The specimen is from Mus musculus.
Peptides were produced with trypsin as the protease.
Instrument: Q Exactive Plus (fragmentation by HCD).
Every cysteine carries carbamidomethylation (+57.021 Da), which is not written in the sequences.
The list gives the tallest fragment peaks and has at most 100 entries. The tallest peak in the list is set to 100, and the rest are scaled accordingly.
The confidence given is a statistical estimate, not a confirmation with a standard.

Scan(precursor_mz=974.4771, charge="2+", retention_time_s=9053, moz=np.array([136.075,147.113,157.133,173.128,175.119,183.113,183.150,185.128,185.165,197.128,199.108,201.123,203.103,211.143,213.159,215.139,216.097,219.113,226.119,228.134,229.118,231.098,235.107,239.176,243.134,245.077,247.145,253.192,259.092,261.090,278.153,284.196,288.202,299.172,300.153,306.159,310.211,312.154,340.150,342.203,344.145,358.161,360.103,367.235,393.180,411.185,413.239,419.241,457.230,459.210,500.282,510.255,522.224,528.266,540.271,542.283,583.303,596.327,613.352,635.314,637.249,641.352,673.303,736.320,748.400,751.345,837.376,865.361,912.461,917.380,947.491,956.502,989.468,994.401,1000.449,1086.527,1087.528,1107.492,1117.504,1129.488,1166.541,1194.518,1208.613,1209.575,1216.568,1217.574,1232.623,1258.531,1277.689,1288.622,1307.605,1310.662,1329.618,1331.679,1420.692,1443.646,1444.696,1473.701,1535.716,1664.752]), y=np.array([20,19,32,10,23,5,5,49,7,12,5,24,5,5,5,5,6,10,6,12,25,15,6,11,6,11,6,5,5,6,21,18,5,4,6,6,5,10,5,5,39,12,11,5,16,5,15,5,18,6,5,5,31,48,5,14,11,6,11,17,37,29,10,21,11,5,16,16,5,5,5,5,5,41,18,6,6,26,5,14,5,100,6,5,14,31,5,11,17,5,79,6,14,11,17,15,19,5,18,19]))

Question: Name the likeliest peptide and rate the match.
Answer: ALVEDIISLEEVDEDMK
P(correct): 99%

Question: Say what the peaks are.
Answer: 1194.518 = y10; 1307.605 = y11; 185.128 = b2; 528.266 = b5; 994.401 = y8; 344.145 = int VED; 637.249 = y5; 157.133 = a2; 522.224 = y4; 641.352 = b6; 1107.492 = y9; 229.118 = int VE; 201.123 = int IS; 278.153 = y2; 736.320 = y6; 147.113 = y1; 1664.752 = y14; 284.196 = b3; 457.230 = int LVED; 1535.716 = y13; 1420.692 = y12; 393.180 = y3; 865.361 = y7; 231.098 = int EE-CO; 413.239 = b4; 358.161 = int EDI; 613.352 = a6; 360.103 = int DED; 245.077 = int ED; 173.128 = int IS-CO; 185.165 = int LV-CO; 243.134 = int LE; 459.210 = int SLEE; 259.092 = int EE; 510.255 = b5-H2O; 183.113 = int IS-H2O; 213.159 = int LV; 340.150 = int EDI-H2O; 342.203 = int LVE; 215.139 = int LE-CO

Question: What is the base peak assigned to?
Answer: The identity of the m/z 1194.518 peak is y10: the last 10 residues (SLEEVDEDMK), charge 1+.

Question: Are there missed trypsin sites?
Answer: Missed sites: 0.